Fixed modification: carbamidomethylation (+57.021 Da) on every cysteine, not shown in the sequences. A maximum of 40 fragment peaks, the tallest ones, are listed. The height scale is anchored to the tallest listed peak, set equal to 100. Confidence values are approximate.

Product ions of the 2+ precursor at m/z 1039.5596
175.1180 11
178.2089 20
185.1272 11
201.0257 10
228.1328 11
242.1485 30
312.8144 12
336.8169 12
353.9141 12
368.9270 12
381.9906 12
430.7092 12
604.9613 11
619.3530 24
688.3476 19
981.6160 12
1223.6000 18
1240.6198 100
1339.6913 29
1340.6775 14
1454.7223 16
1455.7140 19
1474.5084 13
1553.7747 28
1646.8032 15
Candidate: ALLQVVDVPSYNTILYGGR (confidence 0.90)
Elemental formula: C95H152N24O28
Theoretical neutral mass: 2077.1208 Da
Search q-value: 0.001
Taxon: Flavobacterium johnsoniae
Measured neutral mass: 2077.105 Da
Residues whose order the peaks leave open: A1-L2, L3-V5, P9-G18
Peak identities:
175.1180 11 y1
178.2089 20 unknown
185.1272 11 b2
201.0257 10 unknown
228.1328 11 internal-QV
242.1485 30 internal-LQ
312.8144 12 unknown
336.8169 12 unknown
353.9141 12 unknown
368.9270 12 unknown
381.9906 12 unknown
430.7092 12 unknown
604.9613 11 unknown
619.3530 24 unknown
688.3476 19 unknown
981.6160 12 unknown
1223.6000 18 y11-NH3
1240.6198 100 y11
1339.6913 29 y12
1340.6775 14 unknown
1454.7223 16 y13
1455.7140 19 y13 iso1
1474.5084 13 unknown
1553.7747 28 y14
1646.8032 15 unknown

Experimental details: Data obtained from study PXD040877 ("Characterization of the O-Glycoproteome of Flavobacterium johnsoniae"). The biological source of the sample is Flavobacterium johnsoniae UW101. Conditions of this sample: strain: UW101; material: soluble fraction; extract: SDS-PAGE gel bands, trypsin digest. Cleavage enzyme: trypsin. Spectra were acquired on Orbitrap Fusion Lumos.